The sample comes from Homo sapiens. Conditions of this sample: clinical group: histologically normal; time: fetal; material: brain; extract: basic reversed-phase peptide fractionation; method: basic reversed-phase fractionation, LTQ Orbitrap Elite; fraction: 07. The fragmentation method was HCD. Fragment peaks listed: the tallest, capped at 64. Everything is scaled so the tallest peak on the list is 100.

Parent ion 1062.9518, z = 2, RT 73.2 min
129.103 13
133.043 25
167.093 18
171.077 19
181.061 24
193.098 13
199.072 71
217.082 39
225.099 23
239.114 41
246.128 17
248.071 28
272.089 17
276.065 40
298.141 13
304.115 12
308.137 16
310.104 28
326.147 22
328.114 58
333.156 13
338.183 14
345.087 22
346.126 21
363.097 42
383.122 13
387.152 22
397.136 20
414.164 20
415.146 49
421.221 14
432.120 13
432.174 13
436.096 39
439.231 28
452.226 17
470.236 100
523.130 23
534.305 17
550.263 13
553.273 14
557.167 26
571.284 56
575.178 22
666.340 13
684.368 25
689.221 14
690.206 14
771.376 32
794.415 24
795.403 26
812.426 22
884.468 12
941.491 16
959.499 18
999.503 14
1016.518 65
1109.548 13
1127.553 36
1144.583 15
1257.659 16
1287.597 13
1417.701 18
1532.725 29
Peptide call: ESESC[+57.0215]DC[+57.0215]LQGFQLTHSLGG
Reliability: very high
Modified residues: carbamidomethylation on C5 and carbamidomethylation on C7
Molecular formula: C86H133N25O34S2
Backbone bonds with an ion: 12 of 18
Observed mass: 2123.889 Da
Peaks accounted for:
129.103 13 ?
133.043 25 imm C(cam)
167.093 18 ?
171.077 19 ?
181.061 24 ?
193.098 13 ?
199.072 71 b2-H2O
217.082 39 b2
225.099 23 int(HS)
239.114 41 int(TH)
246.128 17 ?
248.071 28 int(SC[+57.0215])
272.089 17 ?
276.065 40 int(C[+57.0215]D)
298.141 13 ?
304.115 12 int(SES)
308.137 16 int(THS-H2O)
310.104 28 ?
326.147 22 int(THS)
328.114 58 b3-H2O
333.156 13 int(QGF)
338.183 14 int(HSL)
345.087 22 int(SC[+57.0215]D-H2O)
346.126 21 b3
363.097 42 int(SC[+57.0215]D)
383.122 13 ?
387.152 22 ?
397.136 20 ?
414.164 20 ?
415.146 49 b4-H2O
421.221 14 ?
432.120 13 ?
432.174 13 ?
436.096 39 int(C[+57.0215]DC[+57.0215])
439.231 28 int(LTHS)
452.226 17 y5-H2O
470.236 100 y5
523.130 23 int(SC[+57.0215]DC[+57.0215])
534.305 17 ?
550.263 13 ?
553.273 14 y6-H2O
557.167 26 ?
571.284 56 y6
575.178 22 b5-H2O
666.340 13 ?
684.368 25 y7
689.221 14 ?
690.206 14 b6-H2O
771.376 32 ?
794.415 24 y8-H2O
795.403 26 y8-NH3
812.426 22 y8
884.468 12 ?
941.491 16 y9-H2O
959.499 18 y9
999.503 14 y10-NH3
1016.518 65 y10
1109.548 13 ?
1127.553 36 y11-NH3
1144.583 15 y11
1257.659 16 y12
1287.597 13 ?
1417.701 18 y13
1532.725 29 y14